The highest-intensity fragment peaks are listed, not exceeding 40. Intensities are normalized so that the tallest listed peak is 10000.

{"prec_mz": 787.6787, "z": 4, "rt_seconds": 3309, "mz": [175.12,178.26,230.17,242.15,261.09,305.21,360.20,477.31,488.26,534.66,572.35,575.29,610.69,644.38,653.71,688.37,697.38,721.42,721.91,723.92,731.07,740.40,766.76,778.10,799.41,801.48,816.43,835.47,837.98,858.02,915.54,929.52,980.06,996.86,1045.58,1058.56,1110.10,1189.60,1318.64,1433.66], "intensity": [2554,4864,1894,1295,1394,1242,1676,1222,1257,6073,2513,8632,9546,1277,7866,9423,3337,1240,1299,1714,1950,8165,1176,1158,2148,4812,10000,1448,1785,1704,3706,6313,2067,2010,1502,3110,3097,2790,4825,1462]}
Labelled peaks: 175.12 (y1), 360.20 (y3), 488.26 (y4), 575.29 (y5), 688.37 (y6), 816.43 (y7), 929.52 (y8), 1058.56 (y9), 1189.60 (y10), 1318.64 (y11), 1433.66 (y12), 477.31 (b4³⁺), 801.48 (b6²⁺), 534.66 (b6³⁺), 858.02 (b7²⁺), 572.35 (b7³⁺), 915.54 (b8²⁺), 610.69 (b8³⁺), 980.06 (b9²⁺), 653.71 (b9³⁺), 1045.58 (b10²⁺), 697.38 (b10³⁺), 1110.10 (b11²⁺), 740.40 (b11³⁺), 778.10 (b12³⁺), 799.41 (y7-NH3), 242.15 (IQ internal), 261.09 (ME internal), 305.21 (tag ion)
Candidate: (+304.21)-K(+304.21)K(+304.21)MEGDLN(+0.98)EMEIQLSQANR
ID confidence: very strong
PTMs: a TMTpro tag on the N-terminus, a TMTpro tag on K1, a TMTpro tag on K2 and deamidation on N8; Precursor mass error: -0.9 ppm; Cleavages seen: 13 of 18; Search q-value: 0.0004; Neutral mass: 3146.686 Da

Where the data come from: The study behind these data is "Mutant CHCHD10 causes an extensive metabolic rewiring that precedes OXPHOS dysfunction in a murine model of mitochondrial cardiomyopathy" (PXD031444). Species of origin: Mus musculus. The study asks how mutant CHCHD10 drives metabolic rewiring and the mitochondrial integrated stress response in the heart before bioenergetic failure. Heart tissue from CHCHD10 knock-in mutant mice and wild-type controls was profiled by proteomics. Sample details: material: heart. Protein cleavage by trypsin. Run on Orbitrap Fusion Lumos, fragmented with HCD.